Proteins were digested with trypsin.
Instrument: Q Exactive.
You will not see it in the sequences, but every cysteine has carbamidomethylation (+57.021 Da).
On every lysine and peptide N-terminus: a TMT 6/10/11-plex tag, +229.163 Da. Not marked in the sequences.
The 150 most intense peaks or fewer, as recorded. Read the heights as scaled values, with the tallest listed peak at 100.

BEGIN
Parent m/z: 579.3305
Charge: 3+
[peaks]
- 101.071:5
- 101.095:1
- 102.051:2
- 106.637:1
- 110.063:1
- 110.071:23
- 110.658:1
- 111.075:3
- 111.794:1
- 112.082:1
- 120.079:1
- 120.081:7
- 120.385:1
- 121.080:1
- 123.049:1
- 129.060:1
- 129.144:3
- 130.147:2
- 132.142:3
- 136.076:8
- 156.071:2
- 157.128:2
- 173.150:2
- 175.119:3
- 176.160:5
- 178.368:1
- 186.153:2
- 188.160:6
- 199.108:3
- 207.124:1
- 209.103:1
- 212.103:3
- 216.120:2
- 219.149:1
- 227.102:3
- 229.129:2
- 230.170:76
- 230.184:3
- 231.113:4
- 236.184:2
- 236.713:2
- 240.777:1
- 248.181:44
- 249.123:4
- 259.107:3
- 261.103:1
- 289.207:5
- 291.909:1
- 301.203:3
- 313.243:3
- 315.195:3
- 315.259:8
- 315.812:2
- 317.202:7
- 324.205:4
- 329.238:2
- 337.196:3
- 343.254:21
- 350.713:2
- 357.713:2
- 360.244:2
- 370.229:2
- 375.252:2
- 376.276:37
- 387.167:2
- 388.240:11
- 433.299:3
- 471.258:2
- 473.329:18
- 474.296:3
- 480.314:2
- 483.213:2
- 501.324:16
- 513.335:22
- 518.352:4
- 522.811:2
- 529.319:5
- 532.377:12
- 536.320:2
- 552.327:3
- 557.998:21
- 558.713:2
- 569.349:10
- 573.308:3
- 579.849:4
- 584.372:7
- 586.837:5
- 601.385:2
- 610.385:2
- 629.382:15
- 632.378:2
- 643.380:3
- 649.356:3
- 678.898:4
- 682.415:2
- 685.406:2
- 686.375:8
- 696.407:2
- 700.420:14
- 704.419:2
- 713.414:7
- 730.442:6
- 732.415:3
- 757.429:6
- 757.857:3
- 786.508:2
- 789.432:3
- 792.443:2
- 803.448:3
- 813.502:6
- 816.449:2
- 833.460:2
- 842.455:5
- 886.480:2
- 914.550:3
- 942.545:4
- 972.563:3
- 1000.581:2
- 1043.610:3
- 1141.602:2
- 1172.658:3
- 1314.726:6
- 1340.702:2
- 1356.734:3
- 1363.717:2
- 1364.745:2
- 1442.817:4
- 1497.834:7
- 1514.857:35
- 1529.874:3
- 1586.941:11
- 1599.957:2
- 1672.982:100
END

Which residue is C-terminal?
Lysine, symbol K.

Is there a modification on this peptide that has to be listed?
Yes, list oxidation on M8.

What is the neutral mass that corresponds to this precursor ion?
1734.970 Da, i.e. (m/z − 1.00728) × 3.

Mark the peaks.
[(230.170, "whole tag"), (376.276, "y1"), (557.998, "prec-CH4SO+++"), (473.329, "a3"), (501.324, "b3"), (629.382, "b4"), (700.420, "b5"), (532.377, "y2"), (388.240, "b2"), (317.202, "b1"), (730.442, "y4-CH4SO"), (813.502, "b6"), (289.207, "a1"), (101.071, "imm Q"), (324.205, "y3++"), (942.545, "b7"), (1043.610, "y7-CH4SO"), (129.144, "reporter ion"), (972.563, "y6-CH4SO"), (914.550, "a7"), (360.244, "a2"), (130.147, "reporter ion"), (601.385, "a4"), (682.415, "b5-H2O"), (370.229, "b2-H2O")]

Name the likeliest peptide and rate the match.
SALQALEM[+15.9949]DRK
Est. probability: 99%
Other candidates: none in contention

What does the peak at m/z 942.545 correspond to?
m/z 942.545 is due to b7, that is, the first 7 residues (SALQALE), charge 1+.